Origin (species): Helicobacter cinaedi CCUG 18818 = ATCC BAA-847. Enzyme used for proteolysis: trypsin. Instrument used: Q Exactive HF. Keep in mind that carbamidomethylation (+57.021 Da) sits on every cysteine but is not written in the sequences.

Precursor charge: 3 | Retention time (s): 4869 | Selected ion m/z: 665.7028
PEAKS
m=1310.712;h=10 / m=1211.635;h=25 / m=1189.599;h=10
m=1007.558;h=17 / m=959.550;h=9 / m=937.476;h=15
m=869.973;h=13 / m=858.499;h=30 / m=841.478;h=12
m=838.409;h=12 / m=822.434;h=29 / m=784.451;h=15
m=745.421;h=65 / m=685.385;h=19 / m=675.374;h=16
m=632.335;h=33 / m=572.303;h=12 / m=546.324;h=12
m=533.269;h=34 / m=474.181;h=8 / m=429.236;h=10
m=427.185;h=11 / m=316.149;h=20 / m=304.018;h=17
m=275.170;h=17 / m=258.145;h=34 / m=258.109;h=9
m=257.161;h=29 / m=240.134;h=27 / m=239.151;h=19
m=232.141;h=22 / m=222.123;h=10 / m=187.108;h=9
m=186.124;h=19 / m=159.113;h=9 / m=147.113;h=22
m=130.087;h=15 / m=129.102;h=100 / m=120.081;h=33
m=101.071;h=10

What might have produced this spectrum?
* KQSVELVGFGKFETAVQK (high)

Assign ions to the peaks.
129.102: y1-H2O+, 258.145: y2-NH3+, 120.081: b2-H2O++, 257.161: b2+, 822.434: y7+, 240.134: b2-NH3+, 1211.635: y11+, 147.113: y1+, 316.149: SVE internal, 186.124: GK internal, 239.151: b2-H2O+, 685.385: b6+, 1007.558: y9+, 275.170: y2+, 675.374: y6+, 784.451: b7+, 130.087: y1-NH3+, 869.973: y16++, 841.478: b8+, 546.324: y5+, 572.303: b5+, 1310.712: y12+, 429.236: SVEL internal, 101.071: Q immonium, 187.108: SV internal, 159.113: SV-CO internal

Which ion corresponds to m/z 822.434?
The peak at m/z 822.434 belongs to y7+, i.e. the last 7 residues (FETAVQK), charge 1+.